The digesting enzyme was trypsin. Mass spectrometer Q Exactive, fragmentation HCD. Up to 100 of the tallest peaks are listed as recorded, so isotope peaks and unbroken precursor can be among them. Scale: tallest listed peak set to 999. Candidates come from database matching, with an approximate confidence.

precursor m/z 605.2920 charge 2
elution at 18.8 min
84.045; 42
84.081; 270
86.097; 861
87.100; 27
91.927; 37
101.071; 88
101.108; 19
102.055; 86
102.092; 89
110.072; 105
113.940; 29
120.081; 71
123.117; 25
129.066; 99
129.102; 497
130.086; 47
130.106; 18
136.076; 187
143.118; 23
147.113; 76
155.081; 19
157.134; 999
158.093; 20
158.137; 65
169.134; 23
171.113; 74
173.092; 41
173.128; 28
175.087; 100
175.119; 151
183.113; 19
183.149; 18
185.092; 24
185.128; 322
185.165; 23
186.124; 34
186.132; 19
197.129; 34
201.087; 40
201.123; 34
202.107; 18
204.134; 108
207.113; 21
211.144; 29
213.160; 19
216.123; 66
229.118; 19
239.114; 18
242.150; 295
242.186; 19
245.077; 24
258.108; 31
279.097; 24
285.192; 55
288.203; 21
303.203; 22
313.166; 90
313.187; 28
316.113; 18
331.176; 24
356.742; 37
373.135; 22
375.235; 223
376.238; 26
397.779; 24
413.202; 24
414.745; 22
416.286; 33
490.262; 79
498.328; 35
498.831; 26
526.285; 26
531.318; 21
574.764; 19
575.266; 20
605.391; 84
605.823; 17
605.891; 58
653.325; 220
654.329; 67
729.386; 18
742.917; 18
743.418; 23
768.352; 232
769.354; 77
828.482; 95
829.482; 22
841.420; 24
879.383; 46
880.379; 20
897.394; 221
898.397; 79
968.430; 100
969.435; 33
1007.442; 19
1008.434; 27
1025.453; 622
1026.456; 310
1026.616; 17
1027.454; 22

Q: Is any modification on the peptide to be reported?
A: No, nothing to report.

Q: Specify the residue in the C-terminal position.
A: R (arginine).

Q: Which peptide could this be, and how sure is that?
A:
1. ALGAEDYDSLR - 99%

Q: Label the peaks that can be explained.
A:
- immonium E-H2O, 84.05
- immonium L/I, 86.10
- immonium L/I iso1, 87.10
- GA-CO internal, 101.07
- immonium E, 102.06
- GA internal, 129.07
- immonium Y, 136.08
- LG-CO internal, 143.12
- a2, 157.13
- y1-NH3, 158.09
- a2 iso1, 158.14
- LG internal, 171.11
- AE-CO internal, 173.09
- SL-CO internal, 173.13
- y1, 175.12
- SL-H2O internal, 183.11
- b2, 185.13
- b2 iso1, 186.13
- AE internal, 201.09
- SL internal, 201.12
- b3, 242.15
- ED internal, 245.08
- GAE internal, 258.11
- DY internal, 279.10
- a4, 285.19
- y2, 288.20
- b4, 313.19
- AED internal, 316.11
- GAED internal, 373.14
- y3, 375.24
- y3 iso1, 376.24
- y4, 490.26
- y5, 653.33
- y5 iso1, 654.33
- y6, 768.35
- y6 iso1, 769.35
- y7-H2O, 879.38
- y7-H2O iso1, 880.38
- y7, 897.39
- y7 iso1, 898.40
- y8, 968.43
- y8 iso1, 969.44
- y9-H2O, 1007.44
- y9-NH3, 1008.43
- y9, 1025.45
- y9 iso1, 1026.46
- y9 iso2, 1027.45

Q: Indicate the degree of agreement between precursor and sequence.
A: With a calculated m/z of 605.2909, the error comes to +1.7 ppm.